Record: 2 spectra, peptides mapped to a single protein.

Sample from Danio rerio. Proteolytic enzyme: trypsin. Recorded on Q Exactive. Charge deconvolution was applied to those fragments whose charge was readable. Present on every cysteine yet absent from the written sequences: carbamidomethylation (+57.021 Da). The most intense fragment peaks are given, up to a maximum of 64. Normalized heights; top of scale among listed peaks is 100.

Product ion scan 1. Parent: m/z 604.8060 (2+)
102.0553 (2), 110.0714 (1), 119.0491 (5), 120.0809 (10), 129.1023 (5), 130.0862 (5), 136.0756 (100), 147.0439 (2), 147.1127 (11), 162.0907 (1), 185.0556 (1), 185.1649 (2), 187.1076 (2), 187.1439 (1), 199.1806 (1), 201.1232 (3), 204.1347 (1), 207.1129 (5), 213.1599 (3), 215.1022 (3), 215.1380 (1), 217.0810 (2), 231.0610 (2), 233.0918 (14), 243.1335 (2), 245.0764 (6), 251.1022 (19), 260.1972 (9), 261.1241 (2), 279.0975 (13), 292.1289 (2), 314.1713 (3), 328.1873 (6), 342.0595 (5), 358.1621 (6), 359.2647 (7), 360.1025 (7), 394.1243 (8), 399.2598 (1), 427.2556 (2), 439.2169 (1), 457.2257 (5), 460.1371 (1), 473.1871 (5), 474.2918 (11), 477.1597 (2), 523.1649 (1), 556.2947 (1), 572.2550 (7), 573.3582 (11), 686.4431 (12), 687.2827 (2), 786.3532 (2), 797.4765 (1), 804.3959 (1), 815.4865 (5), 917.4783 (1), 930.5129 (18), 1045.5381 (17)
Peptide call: YDDELVDVLK (prob. 99%)
Ion assignments: 147.11 [y1], 260.20 [y2], 359.26 [y3], 474.29 [y4], 573.36 [y5], 686.44 [y6], 815.49 [y7], 930.51 [y8], 1045.54 [y9], 279.10 [b2], 394.12 [b3], 523.16 [b4], 129.10 [y1-H2O], 130.09 [y1-NH3], 797.48 [y7-H2O], 251.10 [a2], 185.16 [internal LV-CO], 187.11 [internal VD-CO], 213.16 [internal LV], 215.10 [internal VD], 215.14 [internal EL-CO], 217.08 [internal DE-CO], 231.06 [internal DD], 243.13 [internal EL], 245.08 [internal DE], 314.17 [internal VDV], 328.19 [internal LVD], 358.16 [internal DEL], 360.10 [internal DDE], 427.26 [internal LVDV], 457.23 [internal DELV], 473.19 [internal DDEL], 102.06 [E immonium], 136.08 [Y immonium]

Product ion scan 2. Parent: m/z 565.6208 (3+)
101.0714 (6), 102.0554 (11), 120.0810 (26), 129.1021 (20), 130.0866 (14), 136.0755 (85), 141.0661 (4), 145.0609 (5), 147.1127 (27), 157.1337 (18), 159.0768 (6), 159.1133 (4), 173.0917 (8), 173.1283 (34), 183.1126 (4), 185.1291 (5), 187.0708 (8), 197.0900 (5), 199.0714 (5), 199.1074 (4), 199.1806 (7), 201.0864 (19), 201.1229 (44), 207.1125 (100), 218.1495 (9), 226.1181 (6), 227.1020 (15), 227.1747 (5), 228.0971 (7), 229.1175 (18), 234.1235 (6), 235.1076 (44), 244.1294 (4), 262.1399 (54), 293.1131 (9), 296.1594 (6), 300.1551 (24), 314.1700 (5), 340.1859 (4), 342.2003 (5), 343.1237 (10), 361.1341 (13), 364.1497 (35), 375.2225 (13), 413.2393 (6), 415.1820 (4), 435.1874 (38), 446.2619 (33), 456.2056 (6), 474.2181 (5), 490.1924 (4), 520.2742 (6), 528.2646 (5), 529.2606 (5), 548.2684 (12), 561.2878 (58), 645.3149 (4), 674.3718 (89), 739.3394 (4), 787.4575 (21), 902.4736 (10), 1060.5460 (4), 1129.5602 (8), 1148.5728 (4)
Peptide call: AYEAISGTDILDAIDK (prob. 99%)
Ion assignments: 147.11 [y1], 262.14 [y2], 375.22 [y3], 446.26 [y4], 561.29 [y5], 674.37 [y6], 787.46 [y7], 1060.55 [y10], 235.11 [b2], 364.15 [b3], 435.19 [b4], 548.27 [b5], 129.10 [y1-H2O], 130.09 [y1-NH3], 244.13 [y2-H2O], 207.11 [a2], 520.27 [a5], 141.07 [internal GT-H2O], 145.06 [internal SG], 157.13 [internal AI-CO], 159.08 [internal GT], 173.09 [internal EA-CO], 173.13 [internal IS-CO], 183.11 [internal IS-H2O], 185.13 [internal AI], 187.07 [internal DA], 199.18 [internal IL-CO], 201.09 [internal EA], 201.12 [internal IS], 227.17 [internal IL], 229.12 [internal DI], 293.11 [internal YE], 296.16 [internal EAI-H2O], 300.16 [internal LDA], 314.17 [internal EAI], 342.20 [internal DIL], 361.13 [internal SGTD], 413.24 [internal ILDA], 415.18 [internal DAID], 102.06 [E immonium], 136.08 [Y immonium]

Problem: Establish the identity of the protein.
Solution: Annexin (anxa13, Q6PHG3).

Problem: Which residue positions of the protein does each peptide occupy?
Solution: YDDELVDVLK (60-69), AYEAISGTDILDAIDK (211-226).

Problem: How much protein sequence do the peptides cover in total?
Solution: In residues: 26 of 316, or 8%.